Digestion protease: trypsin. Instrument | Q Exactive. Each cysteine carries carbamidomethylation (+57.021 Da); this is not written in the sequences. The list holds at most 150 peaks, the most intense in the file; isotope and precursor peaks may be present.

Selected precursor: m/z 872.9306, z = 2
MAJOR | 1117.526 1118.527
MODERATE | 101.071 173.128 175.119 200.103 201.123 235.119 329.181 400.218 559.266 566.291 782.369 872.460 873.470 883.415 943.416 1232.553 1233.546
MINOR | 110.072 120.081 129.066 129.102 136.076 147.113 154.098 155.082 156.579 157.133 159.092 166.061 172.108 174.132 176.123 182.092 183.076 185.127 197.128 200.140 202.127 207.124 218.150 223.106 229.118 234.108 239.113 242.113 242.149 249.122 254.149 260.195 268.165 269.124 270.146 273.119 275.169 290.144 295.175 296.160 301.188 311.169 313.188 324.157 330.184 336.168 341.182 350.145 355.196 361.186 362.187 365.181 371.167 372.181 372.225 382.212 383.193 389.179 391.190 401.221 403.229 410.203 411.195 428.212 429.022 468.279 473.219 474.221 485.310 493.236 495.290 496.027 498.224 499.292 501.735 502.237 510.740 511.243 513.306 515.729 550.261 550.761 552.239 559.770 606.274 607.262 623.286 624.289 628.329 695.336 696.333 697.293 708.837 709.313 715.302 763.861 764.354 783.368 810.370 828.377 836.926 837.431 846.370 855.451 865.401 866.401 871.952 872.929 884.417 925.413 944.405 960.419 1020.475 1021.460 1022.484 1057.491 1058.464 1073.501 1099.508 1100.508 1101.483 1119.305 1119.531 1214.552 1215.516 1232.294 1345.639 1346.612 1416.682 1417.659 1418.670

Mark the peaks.
y1 (175.119); y2 (290.144); y3 (403.229); y4 (566.291); y5 (695.336); y6 (782.369); y7 (883.415); y8 (1020.475); y8++ (510.740); y9 (1117.526); y9++ (559.266); y10 (1232.553); y11 (1345.639); y12 (1416.682); y12++ (708.837); b2 (201.123); b3 (329.181); b4 (400.218); b5 (513.306); b6 (628.329); y2-NH3 (273.119); y6-H2O (764.354); y7-H2O (865.401); y8-H2O++ (501.735); y9-H2O (1099.508); y9-NH3 (1100.508); y9-H2O++ (550.261); y10-H2O (1214.552); y10-NH3 (1215.516); y13-H2O++ (763.861); b3-H2O (311.169); b4-H2O (382.212); b4-NH3 (383.193); b5-H2O (495.290); a2 (173.128); a3 (301.188); a4 (372.225); a5 (485.310); prec++ (872.929); int AI-CO (157.133); int QA-CO (172.108); int AI (185.127); int QA (200.103); int PH-CO (207.124); int ID (229.118); int PH (235.119); int HT (239.113); int LQ (242.149); int LQA (313.188); int PHT (336.168); int DPH (350.145); int QAID (428.212); int PHTSE (552.239); int PHTSEY (715.302); imm Q (101.071); imm H (110.072); imm Y (136.076); a2 isotope (174.132); y1 isotope (176.123); b2 isotope (202.127); b3 isotope (330.184); b4 isotope (401.221); y8-H2O++ isotope (502.237); y8++ isotope (511.243); y9-H2O++ isotope (550.761); y9++ isotope (559.770); y5 isotope (696.333); y6 isotope (783.368); y7-H2O isotope (866.401); y7 isotope (884.417); y9 isotope (1118.527); y9 2nd isotope (1119.531); y10 isotope (1233.546)

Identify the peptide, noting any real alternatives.
SLQAIDPHTSEYIDR 99%

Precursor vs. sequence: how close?
Referenced to the computed m/z of 872.9287, the error is +2.2 ppm.

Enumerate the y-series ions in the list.
y1, y2, y3, y4, y5, y6, y7, y8, y9, y10, y11 and y12.